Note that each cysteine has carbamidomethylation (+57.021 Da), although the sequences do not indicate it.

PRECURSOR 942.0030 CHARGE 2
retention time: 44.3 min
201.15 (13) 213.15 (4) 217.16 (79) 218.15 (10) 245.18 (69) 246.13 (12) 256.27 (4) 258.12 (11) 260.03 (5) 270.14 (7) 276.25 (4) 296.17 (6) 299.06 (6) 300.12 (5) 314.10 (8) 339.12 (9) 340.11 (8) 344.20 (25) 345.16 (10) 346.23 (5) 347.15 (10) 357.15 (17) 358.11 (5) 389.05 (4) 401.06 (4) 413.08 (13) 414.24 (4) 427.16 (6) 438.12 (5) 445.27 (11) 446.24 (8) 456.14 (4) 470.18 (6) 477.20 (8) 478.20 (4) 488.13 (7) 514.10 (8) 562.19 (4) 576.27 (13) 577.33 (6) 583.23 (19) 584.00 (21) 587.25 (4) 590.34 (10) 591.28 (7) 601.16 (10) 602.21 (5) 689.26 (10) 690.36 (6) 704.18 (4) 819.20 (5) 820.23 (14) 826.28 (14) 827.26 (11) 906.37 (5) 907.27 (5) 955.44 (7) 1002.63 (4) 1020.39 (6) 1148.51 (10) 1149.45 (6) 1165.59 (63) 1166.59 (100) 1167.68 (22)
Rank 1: MIVTSSVPLEHLNDSLK - confident
Modifications: none
Monoisotopic mass: 1881.9870 Da
Precursor error: +2.4 ppm
Explained intensity: 60%
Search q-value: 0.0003
From protein: Uncharacterized protein YpiF (ypiF, P54391)
Residues: 110-126
Measured neutral mass: 1881.991 Da
Order not fixed by the main ion series: M1-I2, S5-V7, P8-L9, N13-D14, L16-K17
Annotated peaks:
ion	m/z
a2	217.16
b2	245.18
y2	260.03
b3	344.20
y3	347.15
b4-18	427.16
b4	445.27
b5-18	514.10
y5	576.27
y5 13C	577.33
y10^2	583.23
b6-18	601.16
y6	689.26
y15^2	820.23
y7	826.28
y8	955.44
y10-17	1148.51
y10-17 13C	1149.45
y10	1165.59
a11	1166.59

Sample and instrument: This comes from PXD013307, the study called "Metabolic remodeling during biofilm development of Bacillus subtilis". The sample was taken from Bacillus subtilis subsp. subtilis NCIB 3610 = ATCC 6051 = DSM 10. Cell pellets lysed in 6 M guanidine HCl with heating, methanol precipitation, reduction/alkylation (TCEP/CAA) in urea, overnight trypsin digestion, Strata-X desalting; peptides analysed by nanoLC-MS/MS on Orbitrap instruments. Experimental condition: strain: NCIB 3610; material: pellicle biofilm cells; time: 32 h. Protein cleavage by trypsin. Fragmentation type: HCD. Fragment tolerance: 0.5 m/z.